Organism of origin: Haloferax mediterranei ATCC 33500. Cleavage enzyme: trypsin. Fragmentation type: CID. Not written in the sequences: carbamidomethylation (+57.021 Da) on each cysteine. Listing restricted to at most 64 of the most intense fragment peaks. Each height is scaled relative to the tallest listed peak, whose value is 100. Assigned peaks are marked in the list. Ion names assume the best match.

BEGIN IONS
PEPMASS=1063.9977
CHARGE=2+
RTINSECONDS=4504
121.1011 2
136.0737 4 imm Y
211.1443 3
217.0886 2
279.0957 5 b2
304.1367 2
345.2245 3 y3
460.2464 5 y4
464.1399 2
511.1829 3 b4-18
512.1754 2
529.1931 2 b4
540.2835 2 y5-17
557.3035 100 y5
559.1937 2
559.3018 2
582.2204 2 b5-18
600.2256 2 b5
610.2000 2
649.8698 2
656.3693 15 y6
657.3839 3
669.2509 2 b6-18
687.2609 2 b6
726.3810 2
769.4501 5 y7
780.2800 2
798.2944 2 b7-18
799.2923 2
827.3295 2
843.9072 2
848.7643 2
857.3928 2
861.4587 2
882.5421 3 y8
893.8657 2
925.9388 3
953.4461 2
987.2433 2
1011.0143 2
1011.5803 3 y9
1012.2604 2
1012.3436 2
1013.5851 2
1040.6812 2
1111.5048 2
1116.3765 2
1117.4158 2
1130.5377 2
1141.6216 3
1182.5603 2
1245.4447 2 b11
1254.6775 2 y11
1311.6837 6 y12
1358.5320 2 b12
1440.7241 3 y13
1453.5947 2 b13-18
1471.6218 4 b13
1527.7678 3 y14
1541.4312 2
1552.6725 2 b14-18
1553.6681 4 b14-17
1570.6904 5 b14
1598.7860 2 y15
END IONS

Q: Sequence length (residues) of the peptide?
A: It contains 19 residues.

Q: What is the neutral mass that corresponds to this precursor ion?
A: 2125.981 Da, calculated as (m/z − 1.00728) × 2.

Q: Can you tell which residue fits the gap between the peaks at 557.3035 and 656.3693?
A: Here the gap is 99.0658, a match for valine (V) with its residue mass of 99.0684.

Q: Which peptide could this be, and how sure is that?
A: {"DYYSASEGNEEILVPDGLR": "secure"}